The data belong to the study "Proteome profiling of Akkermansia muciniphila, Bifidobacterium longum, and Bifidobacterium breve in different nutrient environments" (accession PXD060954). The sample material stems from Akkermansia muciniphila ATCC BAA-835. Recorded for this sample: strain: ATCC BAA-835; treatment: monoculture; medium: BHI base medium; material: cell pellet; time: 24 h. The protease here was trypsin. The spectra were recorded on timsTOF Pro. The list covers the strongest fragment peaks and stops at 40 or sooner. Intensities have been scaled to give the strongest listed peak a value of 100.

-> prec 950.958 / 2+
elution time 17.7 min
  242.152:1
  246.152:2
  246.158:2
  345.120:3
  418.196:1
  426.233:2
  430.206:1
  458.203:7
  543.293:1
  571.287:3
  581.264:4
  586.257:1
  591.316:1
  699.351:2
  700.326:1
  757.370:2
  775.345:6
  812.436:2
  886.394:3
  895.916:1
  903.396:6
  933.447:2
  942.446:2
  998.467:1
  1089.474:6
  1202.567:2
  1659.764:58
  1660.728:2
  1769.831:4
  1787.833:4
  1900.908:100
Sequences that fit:
1) IQPSC[+57.0215]IIWGAGHYGDAR (prob. 99%)
Modifications: carbamidomethylation on C5
Molecular formula: C84H125N25O24S
Explained intensity: 95%
Bond coverage: 11 of 16
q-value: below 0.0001
From protein: alpha-L-fucosidase (Amuc_0392, B2UNB9)
Observed mass: 1899.901 Da
Residues the ladder does not order: P3-S4, G9-A10, G11-H12, G14-D15, A16-R17
Assigned peaks: b2 = 242.152, y2 = 246.158, int(PSC[+57.0215]) = 345.120, y4 = 418.196, b4 = 426.233, int(PSC[+57.0215]I) = 458.203, int(PSC[+57.0215]II) = 571.287, y5 = 581.264, b5 = 586.257, b6 = 699.351, y6-H2O = 700.326, int(PSC[+57.0215]IIW) = 757.370, y7 = 775.345, b7 = 812.436, y9-NH3 = 886.394, y9 = 903.396, precursor-NH3²⁺ = 942.446, y10 = 1089.474, y11 = 1202.567, y15 = 1659.764, y16-H2O = 1769.831, y16 = 1787.833, precursor = 1900.908